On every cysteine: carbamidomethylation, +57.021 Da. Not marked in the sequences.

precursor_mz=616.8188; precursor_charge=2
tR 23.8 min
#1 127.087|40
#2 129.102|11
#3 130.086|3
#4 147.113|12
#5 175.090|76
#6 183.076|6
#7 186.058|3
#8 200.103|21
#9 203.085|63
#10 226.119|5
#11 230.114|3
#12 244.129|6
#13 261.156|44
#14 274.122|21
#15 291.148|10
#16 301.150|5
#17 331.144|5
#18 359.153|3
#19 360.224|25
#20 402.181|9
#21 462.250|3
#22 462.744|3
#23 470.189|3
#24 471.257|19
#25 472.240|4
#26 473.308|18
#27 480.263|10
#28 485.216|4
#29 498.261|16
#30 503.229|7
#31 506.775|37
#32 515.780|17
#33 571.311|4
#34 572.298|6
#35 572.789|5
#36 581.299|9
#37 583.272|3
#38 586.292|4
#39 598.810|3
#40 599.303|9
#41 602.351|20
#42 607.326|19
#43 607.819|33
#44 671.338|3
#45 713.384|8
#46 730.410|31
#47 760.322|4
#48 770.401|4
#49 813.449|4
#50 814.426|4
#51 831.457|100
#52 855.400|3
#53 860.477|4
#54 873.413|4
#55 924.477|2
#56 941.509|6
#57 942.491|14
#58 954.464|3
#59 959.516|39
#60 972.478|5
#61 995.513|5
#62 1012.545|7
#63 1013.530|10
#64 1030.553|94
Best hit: AMAQTQELVNK
How sure: 99%
Other contenders: none
Chemical formula: C51H89N15O18S
Intensity explained: 84%
Fragment ions: y1 at 147.113; y2 at 261.156; y3 at 360.224; y4 at 473.308; y5 at 602.351; y6 at 730.410; y7 at 831.457; y8 at 959.516; y8++ at 480.263; y9 at 1030.553; y9++ at 515.780; y10++ at 581.299; b2 at 203.085; b3 at 274.122; b4 at 402.181; b5 at 503.229; b7 at 760.322; b8 at 873.413; b9 at 972.478; y1-H2O at 129.102; y1-NH3 at 130.086; y2-NH3 at 244.129; y6-NH3 at 713.384; y7-H2O at 813.449; y7-NH3 at 814.426; y8-H2O at 941.509; y8-NH3 at 942.491; y8-H2O++ at 471.257; y9-H2O at 1012.545; y9-NH3 at 1013.530; y9-H2O++ at 506.775; y10-H2O++ at 572.298; y10-NH3++ at 572.789; b5-H2O at 485.216; b8-H2O at 855.400; b9-H2O at 954.464; a2 at 175.090; parent-H2O++ at 607.819; int(AQ) at 200.103; int(QT) at 230.114; int(AQT) at 301.150; int(MAQ) at 331.144; int(TQEL) at 472.240

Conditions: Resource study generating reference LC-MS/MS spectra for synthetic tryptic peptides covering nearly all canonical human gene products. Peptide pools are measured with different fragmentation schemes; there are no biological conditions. Recorded for this sample: run type: standard. For these spectra the fragmentation method was HCD. The sample consists of synthetic peptides.